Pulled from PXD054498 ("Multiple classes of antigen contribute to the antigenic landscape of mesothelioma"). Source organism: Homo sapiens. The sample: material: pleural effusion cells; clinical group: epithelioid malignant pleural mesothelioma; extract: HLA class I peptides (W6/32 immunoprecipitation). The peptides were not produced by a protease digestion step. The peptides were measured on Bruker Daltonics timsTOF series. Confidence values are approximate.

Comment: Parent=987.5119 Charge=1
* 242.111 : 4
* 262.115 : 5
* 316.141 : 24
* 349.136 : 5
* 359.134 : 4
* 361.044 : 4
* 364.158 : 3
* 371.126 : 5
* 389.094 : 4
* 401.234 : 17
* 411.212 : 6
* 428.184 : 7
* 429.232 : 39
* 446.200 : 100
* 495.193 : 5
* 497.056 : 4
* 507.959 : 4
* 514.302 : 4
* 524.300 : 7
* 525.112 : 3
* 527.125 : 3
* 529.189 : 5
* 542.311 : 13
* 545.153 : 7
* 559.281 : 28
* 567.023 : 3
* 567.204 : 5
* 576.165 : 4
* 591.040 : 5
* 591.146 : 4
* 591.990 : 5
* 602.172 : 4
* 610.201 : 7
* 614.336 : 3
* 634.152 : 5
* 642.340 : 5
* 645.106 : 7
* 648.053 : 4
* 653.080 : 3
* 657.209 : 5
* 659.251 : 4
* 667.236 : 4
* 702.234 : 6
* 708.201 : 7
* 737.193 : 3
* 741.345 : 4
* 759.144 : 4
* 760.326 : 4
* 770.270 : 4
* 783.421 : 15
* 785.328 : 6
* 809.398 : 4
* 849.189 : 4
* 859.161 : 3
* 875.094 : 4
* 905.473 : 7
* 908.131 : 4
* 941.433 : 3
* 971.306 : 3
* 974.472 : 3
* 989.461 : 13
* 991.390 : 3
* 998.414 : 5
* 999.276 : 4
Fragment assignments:
  262.115 y2
  446.200 y4
  559.281 y5
  316.141 b3
  429.232 b4
  542.311 b5
  783.421 b8
  428.184 y4-H2O
  411.212 b4-H2O
  524.300 b5-H2O
  401.234 a4
  242.111 PSG internal
Putative IDs:
1) TVDIIPSGW 0.99
Elemental formula: C46H70N10O14 | Calculated monoisotopic mass: 986.5073 Da | Precursor error: -2.7 ppm | Share of listed intensity explained: 53% | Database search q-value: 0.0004 | Species: Homo sapiens | Measured neutral mass: 986.505 Da